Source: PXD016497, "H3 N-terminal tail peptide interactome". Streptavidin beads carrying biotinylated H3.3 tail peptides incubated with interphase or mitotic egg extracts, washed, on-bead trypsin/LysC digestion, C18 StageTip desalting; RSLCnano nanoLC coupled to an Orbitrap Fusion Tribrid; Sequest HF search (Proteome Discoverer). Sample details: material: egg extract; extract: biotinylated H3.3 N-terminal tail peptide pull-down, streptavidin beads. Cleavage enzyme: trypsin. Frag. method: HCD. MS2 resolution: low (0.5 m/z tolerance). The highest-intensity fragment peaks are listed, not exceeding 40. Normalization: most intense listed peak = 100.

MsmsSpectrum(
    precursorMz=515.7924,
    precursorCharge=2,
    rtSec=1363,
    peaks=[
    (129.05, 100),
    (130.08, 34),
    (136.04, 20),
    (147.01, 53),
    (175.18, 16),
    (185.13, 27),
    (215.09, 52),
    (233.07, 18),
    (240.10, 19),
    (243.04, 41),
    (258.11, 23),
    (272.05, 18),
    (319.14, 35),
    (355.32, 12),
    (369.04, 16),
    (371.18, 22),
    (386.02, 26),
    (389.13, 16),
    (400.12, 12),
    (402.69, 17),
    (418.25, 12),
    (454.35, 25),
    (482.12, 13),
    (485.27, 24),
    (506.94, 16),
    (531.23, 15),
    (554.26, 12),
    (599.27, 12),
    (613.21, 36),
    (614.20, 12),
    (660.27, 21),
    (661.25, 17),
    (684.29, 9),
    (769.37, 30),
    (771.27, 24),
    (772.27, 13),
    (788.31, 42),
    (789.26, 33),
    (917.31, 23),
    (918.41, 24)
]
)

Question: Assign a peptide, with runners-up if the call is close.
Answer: IEQELVTAK [0.99]

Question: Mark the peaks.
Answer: 147.01 y1; 319.14 y3; 418.25 y4; 531.23 y5; 660.27 y6; 788.31 y7; 917.31 y8; 243.04 b2; 371.18 b3; 613.21 b5; 129.05 y1-H2O; 400.12 y4-H2O; 482.12 b4-H2O; 215.09 a2; 684.29 a6; 506.94 precursor-H2O++; 614.20 b5 isotope

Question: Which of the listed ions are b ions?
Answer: b2, b3 and b5.

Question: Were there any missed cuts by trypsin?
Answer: Missed sites: 0.